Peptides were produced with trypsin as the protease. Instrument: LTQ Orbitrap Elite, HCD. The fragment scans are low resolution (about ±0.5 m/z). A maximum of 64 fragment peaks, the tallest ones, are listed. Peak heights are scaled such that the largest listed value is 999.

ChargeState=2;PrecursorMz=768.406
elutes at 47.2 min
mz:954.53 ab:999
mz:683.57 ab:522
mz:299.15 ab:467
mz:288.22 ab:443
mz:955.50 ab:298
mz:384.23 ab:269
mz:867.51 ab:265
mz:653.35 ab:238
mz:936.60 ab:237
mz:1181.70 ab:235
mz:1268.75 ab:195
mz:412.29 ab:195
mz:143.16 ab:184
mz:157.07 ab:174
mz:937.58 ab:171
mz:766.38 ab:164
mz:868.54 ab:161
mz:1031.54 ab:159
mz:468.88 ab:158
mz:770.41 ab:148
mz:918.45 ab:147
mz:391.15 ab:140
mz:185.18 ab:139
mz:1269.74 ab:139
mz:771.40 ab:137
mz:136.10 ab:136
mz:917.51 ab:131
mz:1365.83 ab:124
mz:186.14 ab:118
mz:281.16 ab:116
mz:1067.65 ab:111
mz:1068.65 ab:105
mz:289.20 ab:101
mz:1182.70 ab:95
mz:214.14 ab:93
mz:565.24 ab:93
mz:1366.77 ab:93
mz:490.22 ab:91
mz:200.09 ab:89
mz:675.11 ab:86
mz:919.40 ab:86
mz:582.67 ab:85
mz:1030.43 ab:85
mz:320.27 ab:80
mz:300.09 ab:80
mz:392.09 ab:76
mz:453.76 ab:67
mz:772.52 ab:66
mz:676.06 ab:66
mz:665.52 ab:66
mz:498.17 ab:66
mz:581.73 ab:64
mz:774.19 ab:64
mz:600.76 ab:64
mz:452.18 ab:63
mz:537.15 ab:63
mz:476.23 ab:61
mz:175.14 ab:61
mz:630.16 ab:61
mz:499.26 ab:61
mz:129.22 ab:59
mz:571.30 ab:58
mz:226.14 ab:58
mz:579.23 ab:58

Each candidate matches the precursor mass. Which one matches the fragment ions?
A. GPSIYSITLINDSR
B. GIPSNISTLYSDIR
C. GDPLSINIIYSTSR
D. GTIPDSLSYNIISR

Select B (GIPSNISTLYSDIR).

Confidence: confident
Fragment ions: {"y1": 175.14, "y2": 288.22, "y4": 490.22, "y5": 653.35, "y6": 766.38, "y7": 867.51, "y8": 954.53, "y9": 1067.65, "y10": 1181.70, "y11": 1268.75, "y12": 1365.83, "y12^2": 683.57, "b8": 770.41, "y1-18": 157.07, "y8-18": 936.60, "y8-18^2": 468.88, "b5-17": 452.18, "b6-17": 565.24, "a2": 143.16, "Y immonium": 136.10, "y7 iso1": 868.54, "y8-18 iso1": 937.58, "y8 iso1": 955.50, "y10 iso1": 1182.70, "y11 iso1": 1269.74, "y12 iso1": 1366.77}